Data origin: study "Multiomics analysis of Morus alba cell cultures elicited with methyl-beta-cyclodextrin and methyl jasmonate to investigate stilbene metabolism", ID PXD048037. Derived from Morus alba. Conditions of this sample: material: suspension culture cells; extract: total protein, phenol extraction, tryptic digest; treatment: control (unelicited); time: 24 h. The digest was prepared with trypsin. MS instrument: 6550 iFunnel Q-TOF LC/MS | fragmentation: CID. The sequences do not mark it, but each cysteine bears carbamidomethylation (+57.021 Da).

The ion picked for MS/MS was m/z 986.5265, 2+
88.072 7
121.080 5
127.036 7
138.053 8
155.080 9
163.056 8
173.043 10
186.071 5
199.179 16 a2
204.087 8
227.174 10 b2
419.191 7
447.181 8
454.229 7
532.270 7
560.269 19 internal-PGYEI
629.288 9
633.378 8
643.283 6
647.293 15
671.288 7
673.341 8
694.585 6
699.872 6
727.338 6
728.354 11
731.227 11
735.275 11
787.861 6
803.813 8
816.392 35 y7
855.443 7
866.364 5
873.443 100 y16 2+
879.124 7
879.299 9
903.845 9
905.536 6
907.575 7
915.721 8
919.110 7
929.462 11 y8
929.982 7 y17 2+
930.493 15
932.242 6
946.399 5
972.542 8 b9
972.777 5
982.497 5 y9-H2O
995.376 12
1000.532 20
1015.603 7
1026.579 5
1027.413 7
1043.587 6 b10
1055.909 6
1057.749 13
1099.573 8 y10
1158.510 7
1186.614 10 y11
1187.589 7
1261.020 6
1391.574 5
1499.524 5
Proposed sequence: IIPGYEISVAIPWEGEAK, probability 90%
PTMs: none | Elemental formula: C93H142N20O27 | Precursor error: +1.6 ppm | Bonds covered: 7 of 17 | Observed mass: 1971.038 Da | Residues the ladder does not order: P3-I7, P12-K18